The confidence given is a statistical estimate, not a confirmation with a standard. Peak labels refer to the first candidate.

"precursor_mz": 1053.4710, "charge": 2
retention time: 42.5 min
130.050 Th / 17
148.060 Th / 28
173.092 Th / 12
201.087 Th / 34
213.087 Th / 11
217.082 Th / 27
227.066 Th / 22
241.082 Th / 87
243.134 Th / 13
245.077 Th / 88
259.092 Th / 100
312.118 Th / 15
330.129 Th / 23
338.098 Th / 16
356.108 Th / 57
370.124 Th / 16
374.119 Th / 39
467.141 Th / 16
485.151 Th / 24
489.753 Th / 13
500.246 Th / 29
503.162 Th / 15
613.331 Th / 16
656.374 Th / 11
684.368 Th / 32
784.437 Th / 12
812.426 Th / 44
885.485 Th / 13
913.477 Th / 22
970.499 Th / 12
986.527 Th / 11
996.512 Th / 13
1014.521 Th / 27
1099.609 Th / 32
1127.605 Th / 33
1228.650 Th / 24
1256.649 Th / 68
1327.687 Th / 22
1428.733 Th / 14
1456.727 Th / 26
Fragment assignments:
130.050,y1-H2O+
148.060,y1+
173.092,int EA-CO
201.087,int EA
217.082,int ED-CO
227.066,int ED-H2O
243.134,int LE
245.077,int ED
259.092,y2-H2O+
312.118,int EAE-H2O
330.129,int EAE
374.119,y3-H2O+
500.246,b4+
503.162,y4-H2O+
613.331,b5+
656.374,a6+
684.368,b6+
784.437,a7+
812.426,b7+
913.477,b8+
986.527,a9+
996.512,b9-H2O+
1014.521,b9+
1099.609,a10+
1127.605,b10+
1228.650,a11+
1256.649,b11+
1327.687,b12+
1428.733,a13+
1456.727,b13+
Call: DLDRIAQTTLEAEEEDEE
Confidence in the match: 99%
Modified residues: none
Formula: C85H136N22O40
Error: -0.5 ppm
Backbone bonds with an ion: 11 of 17
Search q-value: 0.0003
Neutral mass: 2104.927 Da
Residues whose order the peaks leave open: D1-R4, E14-E17

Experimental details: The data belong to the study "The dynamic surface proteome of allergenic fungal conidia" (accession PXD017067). Conditions of this sample: organism: Alternaria alternata; material: resting conidia. Digestion of the proteins employed trypsin. Run on Q Exactive.